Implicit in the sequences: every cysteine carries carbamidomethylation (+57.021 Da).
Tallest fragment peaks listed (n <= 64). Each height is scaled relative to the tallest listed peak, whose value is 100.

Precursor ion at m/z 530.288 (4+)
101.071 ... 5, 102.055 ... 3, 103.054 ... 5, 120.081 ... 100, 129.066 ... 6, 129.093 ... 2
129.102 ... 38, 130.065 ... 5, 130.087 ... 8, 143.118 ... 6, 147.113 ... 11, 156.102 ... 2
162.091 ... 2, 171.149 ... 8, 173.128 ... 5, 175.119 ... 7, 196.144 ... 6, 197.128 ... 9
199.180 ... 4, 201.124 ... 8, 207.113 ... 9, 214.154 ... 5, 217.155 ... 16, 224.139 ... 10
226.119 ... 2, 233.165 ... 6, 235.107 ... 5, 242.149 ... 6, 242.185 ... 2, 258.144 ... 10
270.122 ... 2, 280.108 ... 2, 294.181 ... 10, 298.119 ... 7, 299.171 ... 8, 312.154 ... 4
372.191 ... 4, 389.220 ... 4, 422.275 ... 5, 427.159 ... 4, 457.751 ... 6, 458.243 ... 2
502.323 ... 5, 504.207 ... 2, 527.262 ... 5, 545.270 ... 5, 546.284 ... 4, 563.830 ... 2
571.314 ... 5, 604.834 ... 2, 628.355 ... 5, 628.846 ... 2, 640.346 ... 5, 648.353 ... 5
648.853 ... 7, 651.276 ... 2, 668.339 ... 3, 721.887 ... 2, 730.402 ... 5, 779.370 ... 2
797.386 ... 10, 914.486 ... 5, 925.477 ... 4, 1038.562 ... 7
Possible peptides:
- QLFSSLFSGILKEMDKFK 99%
Mods: none | Molecular formula: C99H156N22O27S | Theoretical neutral mass: 2117.1231 Da | Bond coverage: 12 of 17 | Source protein: DNA-dependent protein kinase catalytic subunit (PRKDC, P78527) | Residues: 2807-2824 | Organism: Homo sapiens | Precursor neutral mass: 2117.123 Da | Order taken from the database: Q1-L2, S4-L6, G9-I10, M14-D15
Annotation: {"147.113": "y1+ +K", "294.181": "y2+ +F", "422.275": "y3+ +K", "668.339": "y5+ +MD", "797.386": "y6+ +E", "925.477": "y7+ +K", "1038.562": "y8+ +L", "604.834": "y10++ +GI", "648.353": "y11++ +S", "721.887": "y12++ +F", "242.149": "b2+ +QL", "389.220": "b3+ +F", "129.102": "y1-H2O+", "130.087": "y1-NH3+", "779.370": "y6-H2O+", "224.139": "b2-H2O+", "372.191": "b3-NH3+", "458.243": "b4-H2O+", "545.270": "b5-H2O+", "101.071": "a1+", "214.154": "a2+", "173.128": "int(SL-CO)", "201.124": "int(SL)", "207.113": "int(FS-CO)", "235.107": "int(FS)", "242.185": "int(LK)", "258.144": "int(KE)", "504.207": "int(KEMD)", "102.055": "imm(E)", "120.081": "imm(F)", "648.853": "y11++ M+1"}

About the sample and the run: Sample from Homo sapiens. Conditions of this sample: material: fibroblast cells; treatment: interleukin 1-beta; extract: nuclear protein fraction; method: data-dependent LC-MS/MS, Q Exactive, label-free. The digest was prepared with trypsin. The technique used to fragment the peptides was HCD.